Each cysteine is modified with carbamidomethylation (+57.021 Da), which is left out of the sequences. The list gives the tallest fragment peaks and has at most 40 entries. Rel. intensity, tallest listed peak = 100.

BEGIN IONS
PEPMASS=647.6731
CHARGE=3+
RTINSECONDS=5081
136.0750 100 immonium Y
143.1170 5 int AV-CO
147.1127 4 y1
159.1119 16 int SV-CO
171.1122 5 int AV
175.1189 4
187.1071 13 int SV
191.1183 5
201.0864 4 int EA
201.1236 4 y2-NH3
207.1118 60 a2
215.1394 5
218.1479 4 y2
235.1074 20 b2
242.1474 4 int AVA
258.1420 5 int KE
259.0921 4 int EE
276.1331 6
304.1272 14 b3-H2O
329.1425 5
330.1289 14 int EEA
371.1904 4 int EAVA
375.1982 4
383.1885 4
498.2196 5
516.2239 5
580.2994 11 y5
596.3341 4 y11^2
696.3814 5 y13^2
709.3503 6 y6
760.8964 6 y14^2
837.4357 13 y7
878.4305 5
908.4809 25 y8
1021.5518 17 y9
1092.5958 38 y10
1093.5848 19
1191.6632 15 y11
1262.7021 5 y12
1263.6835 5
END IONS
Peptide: AYSVEEAVALAKETNFAK [confident]
Mods: none
Molecular formula: C87H137N21O29
Calculated monoisotopic mass: 1939.9891 Da
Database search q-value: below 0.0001
Source protein: Large ribosomal subunit protein uL1 (rplA, Q8DSY0)
Position in protein: 20-37

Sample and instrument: The sample originates from Streptococcus mutans serotype C. Conditions of this sample: material: cytoplasmic membrane; medium: Terleckyj defined medium; genotype: srtA deletion. Proteolysis: trypsin. The instrument was Q Exactive HF.